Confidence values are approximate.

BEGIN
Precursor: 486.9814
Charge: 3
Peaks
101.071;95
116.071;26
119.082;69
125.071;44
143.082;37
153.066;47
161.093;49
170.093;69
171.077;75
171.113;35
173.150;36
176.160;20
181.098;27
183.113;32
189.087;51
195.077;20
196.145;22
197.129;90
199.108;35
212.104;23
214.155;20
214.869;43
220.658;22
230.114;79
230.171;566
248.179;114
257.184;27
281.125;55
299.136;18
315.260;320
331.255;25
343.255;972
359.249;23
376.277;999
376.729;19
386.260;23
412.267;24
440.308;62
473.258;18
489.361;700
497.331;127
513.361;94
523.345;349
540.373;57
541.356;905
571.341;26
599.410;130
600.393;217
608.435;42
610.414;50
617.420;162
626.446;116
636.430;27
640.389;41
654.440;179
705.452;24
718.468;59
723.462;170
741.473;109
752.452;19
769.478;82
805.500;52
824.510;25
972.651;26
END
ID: [+229.1629]-IPTISTQLK[+229.1629]
Reliability: almost certain
Chemical formula: C61[13C]8H121N13[15N]2O18 | Monoisotopic mass: 1457.9223 Da | Explained intensity: 83% | Protein: Vinculin (VCL, P18206)
Interpreted peaks: 101.071 immonium Q; 161.093 ST-28 internal; 171.077 ST-18 internal; 171.113 PT-28 internal; 181.098 PT-18 internal; 189.087 ST internal; 199.108 PT internal; 212.104 TQ-18 internal; 230.114 TQ internal; 230.171 tag ion; 315.260 a1; 343.255 b1; 359.249 y1-17; 376.277 y1; 440.308 b2; 489.361 y2; 513.361 a3; 523.345 b3-18; 541.356 b3; 599.410 y3-18; 600.393 y3-17; 617.420 y3; 626.446 a4; 636.430 b4-18; 654.440 b4; 718.468 y4; 723.462 b5-18; 741.473 b5; 805.500 y5; 824.510 b6-18

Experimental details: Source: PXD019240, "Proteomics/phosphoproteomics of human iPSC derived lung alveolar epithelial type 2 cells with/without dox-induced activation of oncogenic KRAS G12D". The sample was taken from Homo sapiens. Sample conditions: strain: iPSC line with NKX2-1 GFP and SFTPC tdTomato reporters; material: iPSC-derived alveolar epithelial type 2 cells; genotype: doxycycline-inducible KRAS G12D in AAVS1; extract: whole proteome; tmt mix: doxycycline vs vehicle. The digestion used trypsin. MS/MS acquired on Q Exactive HF-X. Processing: isotope clusters collapsed and converted to charge 1; other peaks left as measured.